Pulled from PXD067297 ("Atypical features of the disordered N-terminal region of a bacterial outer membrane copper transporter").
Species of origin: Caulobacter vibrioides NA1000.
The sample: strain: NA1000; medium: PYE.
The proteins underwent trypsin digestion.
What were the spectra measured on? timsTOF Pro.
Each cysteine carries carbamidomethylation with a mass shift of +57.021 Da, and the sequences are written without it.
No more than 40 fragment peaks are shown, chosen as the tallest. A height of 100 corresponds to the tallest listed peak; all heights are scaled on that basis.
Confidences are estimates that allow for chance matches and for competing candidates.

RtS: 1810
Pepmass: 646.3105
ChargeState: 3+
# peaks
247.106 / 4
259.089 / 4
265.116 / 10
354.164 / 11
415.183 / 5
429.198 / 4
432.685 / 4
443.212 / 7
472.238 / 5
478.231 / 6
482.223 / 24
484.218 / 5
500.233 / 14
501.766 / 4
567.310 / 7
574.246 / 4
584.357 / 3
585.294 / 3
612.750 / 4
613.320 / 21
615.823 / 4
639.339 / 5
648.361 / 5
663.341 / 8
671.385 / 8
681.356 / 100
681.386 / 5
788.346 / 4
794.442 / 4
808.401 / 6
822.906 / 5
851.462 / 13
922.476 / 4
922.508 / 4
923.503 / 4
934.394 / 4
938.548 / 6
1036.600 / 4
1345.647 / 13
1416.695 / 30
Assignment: EYEVADIDSETGDPIKR
Conf.: 75%
Neutral mass: 1935.910 Da
Peak annotations:
265.12: a2
501.77: y9^2+
574.25: b5-H2O
615.82: y11^2+
822.91: y15^2+
1345.65: y12
1416.70: y13